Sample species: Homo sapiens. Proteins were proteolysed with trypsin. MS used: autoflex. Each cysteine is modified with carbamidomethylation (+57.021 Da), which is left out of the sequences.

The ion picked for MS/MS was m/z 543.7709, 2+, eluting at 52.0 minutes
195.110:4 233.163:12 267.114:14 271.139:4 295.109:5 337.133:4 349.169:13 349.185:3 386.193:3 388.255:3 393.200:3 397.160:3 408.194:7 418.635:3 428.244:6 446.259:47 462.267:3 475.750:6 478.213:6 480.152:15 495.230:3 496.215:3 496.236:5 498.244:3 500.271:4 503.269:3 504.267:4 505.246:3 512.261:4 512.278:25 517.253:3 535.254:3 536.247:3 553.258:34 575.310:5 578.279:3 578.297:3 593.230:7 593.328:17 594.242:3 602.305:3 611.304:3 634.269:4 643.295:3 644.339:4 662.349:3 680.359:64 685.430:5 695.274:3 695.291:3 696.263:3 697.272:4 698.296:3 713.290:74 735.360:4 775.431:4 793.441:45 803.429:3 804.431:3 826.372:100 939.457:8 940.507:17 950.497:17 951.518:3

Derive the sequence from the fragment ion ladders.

The precursor at m/z 543.7709 with charge 2+ has a neutral mass of 1085.527 Da.

y ladder, starting at 19.018 for water plus a proton, read from the C-terminus:
y? 349.169: +330.151 = a gap, left open
y? 496.236: +147.067 = F
y? 553.258: +57.022 = G
y? 713.290: +160.032 = C(+57.02)
y? 826.372: +113.082 = L/I
y? 939.457: +113.085 = L/I
What is left from the last y ion to MH+: 147.08 = F

Result: FLLCGF{330.151}, incomplete where a mass is shown. I and L are not distinguished.

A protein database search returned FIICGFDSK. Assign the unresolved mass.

Gap 330.151 -> DSK (330.154)
The peptide's calculated mass is 1085.522 Da.

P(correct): 99%
Annotation: 233.163 (a2) | 349.169 (y3) | 478.213 (int ICGF) | 480.152 (int CGFD) | 496.236 (y4) | 535.254 (precursor-NH3++) | 553.258 (y5) | 695.274 (y6-H2O) | 696.263 (y6-NH3) | 713.290 (y6) | 826.372 (y7) | 939.457 (y8)